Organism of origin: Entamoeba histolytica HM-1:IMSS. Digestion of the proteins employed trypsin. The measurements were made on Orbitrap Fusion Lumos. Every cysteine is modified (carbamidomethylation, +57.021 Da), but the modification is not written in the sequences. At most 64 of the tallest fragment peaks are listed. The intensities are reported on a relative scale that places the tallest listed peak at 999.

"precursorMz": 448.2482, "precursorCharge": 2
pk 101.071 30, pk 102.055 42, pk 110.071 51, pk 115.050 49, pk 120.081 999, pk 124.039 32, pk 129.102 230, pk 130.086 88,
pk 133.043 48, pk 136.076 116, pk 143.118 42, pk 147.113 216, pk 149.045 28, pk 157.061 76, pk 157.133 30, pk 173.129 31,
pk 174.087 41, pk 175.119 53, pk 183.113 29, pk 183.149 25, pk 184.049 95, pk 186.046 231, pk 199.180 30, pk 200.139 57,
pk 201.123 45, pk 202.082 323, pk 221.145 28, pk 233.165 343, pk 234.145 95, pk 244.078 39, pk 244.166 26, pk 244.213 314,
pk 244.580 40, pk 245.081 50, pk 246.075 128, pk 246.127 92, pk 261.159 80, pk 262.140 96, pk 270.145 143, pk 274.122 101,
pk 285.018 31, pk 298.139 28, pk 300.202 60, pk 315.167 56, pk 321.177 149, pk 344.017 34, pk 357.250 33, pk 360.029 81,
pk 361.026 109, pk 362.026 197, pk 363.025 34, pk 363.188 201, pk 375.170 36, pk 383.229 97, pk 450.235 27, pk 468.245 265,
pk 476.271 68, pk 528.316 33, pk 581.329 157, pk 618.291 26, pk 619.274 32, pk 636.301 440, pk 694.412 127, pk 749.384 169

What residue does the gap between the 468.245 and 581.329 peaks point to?
The difference is 113.084, which corresponds to leucine or isoleucine (L/I), residue mass 113.084.

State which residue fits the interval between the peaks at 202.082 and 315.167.
The residue mass of leucine or isoleucine (L/I) is 113.084, which matches the gap of 113.085.

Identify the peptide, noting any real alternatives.
SNLLFSSK
Probability correct: 99%
Other possibilities: nothing close

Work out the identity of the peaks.
  120.081 imm(F)
  202.082 b2
  468.245 y4
  129.102 y1-H2O
  147.113 y1
  749.384 b7
  581.329 y5
  321.177 y3
  694.412 y6
  234.145 y2
  130.086 y1-NH3
  315.167 b3
  174.087 a2
  298.139 b3-NH3
  450.235 y4-H2O

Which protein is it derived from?
B30.2/SPRY domain-containing protein (EHI_091560, C4M9E4), residues 291 to 298.

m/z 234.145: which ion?
m/z: 234.145 | Ion: y2 | Description: the last 2 residues (SK), charge 1+

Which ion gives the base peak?
The peak at m/z 120.081 belongs to imm(F), i.e. the immonium ion of phenylalanine.